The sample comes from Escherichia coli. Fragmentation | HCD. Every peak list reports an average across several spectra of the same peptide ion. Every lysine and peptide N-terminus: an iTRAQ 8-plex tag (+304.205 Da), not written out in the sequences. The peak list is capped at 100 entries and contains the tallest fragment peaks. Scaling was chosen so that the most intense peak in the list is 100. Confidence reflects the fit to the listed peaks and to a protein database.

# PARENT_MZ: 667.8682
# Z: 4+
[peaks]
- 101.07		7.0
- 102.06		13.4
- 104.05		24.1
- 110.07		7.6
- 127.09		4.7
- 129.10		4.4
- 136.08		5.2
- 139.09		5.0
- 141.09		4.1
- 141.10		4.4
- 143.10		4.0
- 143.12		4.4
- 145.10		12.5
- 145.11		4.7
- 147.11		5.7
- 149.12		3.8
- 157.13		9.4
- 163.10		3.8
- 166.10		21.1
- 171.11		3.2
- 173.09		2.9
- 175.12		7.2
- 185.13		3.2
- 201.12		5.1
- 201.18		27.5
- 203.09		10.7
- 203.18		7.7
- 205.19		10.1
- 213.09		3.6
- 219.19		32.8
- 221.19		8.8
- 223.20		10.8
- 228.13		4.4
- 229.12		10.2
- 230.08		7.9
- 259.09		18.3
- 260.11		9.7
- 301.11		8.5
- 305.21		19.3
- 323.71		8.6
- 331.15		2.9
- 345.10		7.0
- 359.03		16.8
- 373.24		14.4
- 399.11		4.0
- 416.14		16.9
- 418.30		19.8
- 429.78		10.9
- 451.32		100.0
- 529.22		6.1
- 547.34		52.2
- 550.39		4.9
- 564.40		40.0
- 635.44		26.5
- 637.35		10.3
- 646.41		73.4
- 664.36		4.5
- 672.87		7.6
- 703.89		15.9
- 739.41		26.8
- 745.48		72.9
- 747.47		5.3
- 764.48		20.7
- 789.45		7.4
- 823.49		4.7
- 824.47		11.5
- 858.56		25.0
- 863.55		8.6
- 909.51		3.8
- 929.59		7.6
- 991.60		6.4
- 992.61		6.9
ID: IEVVIANN(+0.98)DAMAMGAVEALK 50%; or IEVVIAN(+0.98)NDAMAMGAVEALK 45%
Matched peaks (top candidate): y1 at 451.32; b3 at 646.41; b4 at 745.48; b2 at 547.34; y2 at 564.40; y3 at 635.44; b5 at 858.56; imm. M at 104.05; y4 at 764.48; b1 at 418.30; whole tag at 305.21; ANN(+0.98)D internal at 416.14; imm. E at 102.06; AM internal at 203.09; EV internal at 229.12; AMG internal at 260.11; IA-CO internal at 157.13; y5 at 863.55; ANN(+0.98) internal at 301.11; NN(+0.98) internal at 230.08; b6 at 929.59; NN(+0.98)D internal at 345.10; y7 13C at 992.61; y7 at 991.60; EV-CO internal at 201.12; GAV internal at 228.13; AV-CO internal at 143.12; IA internal at 185.13; AV internal at 171.11; AMGA internal at 331.15